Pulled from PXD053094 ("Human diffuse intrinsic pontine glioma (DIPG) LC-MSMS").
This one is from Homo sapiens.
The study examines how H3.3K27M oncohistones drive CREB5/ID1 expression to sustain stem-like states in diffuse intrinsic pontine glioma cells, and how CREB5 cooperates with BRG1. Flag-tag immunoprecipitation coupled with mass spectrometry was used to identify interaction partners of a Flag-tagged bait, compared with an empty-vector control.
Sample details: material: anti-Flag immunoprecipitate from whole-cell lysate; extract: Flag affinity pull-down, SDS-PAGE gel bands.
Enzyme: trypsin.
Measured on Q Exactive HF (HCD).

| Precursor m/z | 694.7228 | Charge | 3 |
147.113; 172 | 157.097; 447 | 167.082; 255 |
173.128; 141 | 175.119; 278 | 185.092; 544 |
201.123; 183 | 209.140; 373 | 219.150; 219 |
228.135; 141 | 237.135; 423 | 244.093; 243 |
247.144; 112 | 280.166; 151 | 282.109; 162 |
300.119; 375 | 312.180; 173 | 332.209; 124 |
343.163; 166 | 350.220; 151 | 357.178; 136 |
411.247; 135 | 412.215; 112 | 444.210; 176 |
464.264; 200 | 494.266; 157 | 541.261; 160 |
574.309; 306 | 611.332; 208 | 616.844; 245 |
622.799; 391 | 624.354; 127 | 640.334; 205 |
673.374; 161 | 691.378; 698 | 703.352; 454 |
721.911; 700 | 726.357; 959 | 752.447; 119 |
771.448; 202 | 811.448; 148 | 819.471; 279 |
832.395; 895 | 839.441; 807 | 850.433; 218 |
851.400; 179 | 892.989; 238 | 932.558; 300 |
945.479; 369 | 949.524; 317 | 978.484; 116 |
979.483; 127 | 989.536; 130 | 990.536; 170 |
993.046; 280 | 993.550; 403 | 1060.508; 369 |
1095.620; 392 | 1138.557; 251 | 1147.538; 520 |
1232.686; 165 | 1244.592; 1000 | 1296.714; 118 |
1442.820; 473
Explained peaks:
- 147.113: y1+
- 157.097: a2+
- 167.082: b2-H2O+
- 185.092: b2+
- 280.166: b3-H2O+
- 343.163: internal NEV
- 357.178: internal LNE
- 412.215: b4+
- 444.210: internal SLNE
- 494.266: b9++
- 541.261: b5+
- 616.844: y10++
- 624.354: internal PLHYL
- 640.334: b6+
- 691.378: y6+
- 721.911: y12++
- 752.447: internal PLHYLK
- 771.448: y13++
- 819.471: y7+
- 892.989: y15++
- 932.558: y8+
- 949.524: y16++
- 993.046: y17++
- 993.550: y17++ M+1
- 1095.620: y9+
- 1232.686: y10+
- 1442.820: y12+
Best candidate: PSLNEVPLHYLKPNSFVK
Conf.: almost certain
Chemical formula: C98H152N24O26
Monoisotopic mass: 2081.1310 Da
Mass error: +7.5 ppm
Matched intensity: 40%
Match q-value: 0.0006
Neutral mass: 2081.147 Da